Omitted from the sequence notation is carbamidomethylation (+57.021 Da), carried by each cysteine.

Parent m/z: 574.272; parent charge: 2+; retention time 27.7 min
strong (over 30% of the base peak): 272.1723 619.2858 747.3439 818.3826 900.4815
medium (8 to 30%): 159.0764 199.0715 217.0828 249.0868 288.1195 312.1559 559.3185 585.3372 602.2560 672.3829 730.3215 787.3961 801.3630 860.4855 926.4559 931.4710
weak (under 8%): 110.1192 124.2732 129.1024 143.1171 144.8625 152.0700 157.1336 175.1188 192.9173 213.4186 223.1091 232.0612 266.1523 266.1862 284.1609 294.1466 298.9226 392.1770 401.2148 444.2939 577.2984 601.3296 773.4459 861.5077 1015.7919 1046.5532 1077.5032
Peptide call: ESIAQW[+31.9898]EPR, probable, 90%
Elemental formula: C49H74N14O18 | Backbone bonds with an ion: 6 of 8 | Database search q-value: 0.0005 | Protein's organism: Ferrimicrobium acidiphilum
Marked peaks: 175.12: y1; 199.07: b2-H2O; 217.08: b2; 272.17: y2; 312.16: b3-H2O; 401.21: y3; 602.26: y4-NH3; 619.29: y4; 730.32: y5-NH3; 747.34: b6; 801.36: y6-NH3; 818.38: y6; 931.47: y7

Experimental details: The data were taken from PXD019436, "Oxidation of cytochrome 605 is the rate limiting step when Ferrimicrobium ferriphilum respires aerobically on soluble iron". The origin of the sample is Ferrimicrobium acidiphilum DSM 19497. Sample conditions: strain: DSM 19497; material: cells. Proteolytic enzyme: trypsin. These are HCD spectra acquired on Orbitrap Fusion.